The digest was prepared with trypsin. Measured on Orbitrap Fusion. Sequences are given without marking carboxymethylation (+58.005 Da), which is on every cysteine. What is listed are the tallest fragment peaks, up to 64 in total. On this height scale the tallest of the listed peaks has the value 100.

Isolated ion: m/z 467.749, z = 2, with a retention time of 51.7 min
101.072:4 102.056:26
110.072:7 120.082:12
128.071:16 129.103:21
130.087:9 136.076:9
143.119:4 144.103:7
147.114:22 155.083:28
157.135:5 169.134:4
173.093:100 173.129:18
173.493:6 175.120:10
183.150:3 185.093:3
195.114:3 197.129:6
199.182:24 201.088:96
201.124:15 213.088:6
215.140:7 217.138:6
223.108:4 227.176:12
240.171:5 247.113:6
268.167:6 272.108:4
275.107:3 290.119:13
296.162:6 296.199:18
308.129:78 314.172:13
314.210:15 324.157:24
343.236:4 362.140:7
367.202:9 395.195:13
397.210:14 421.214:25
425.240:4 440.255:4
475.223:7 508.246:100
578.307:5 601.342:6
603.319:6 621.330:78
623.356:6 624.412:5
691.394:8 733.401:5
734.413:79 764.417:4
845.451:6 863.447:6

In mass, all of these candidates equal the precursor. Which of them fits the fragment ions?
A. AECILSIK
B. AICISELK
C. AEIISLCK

Option C. b and y ion matches: 4 for A, 2 for B and 8 for C.

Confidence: 0.99
Ions assigned: 102.056 imm. E, 129.103 y1-H2O, 130.087 y1-NH3, 147.114 y1, 173.093 a2, 173.129 IS-CO internal, 199.182 II-CO internal, 201.088 b2, 201.124 IS internal, 227.176 II internal, 247.113 LC-CO internal, 275.107 LC internal, 290.119 y2-H2O, 296.162 b3-H2O, 296.199 IIS-H2O internal, 308.129 y2, 314.172 b3, 314.210 IIS internal, 362.140 SLC internal, 421.214 y3, 475.223 ISLC internal, 508.246 y4, 603.319 y5-H2O, 621.330 y5, 734.413 y6, 845.451 y7-H2O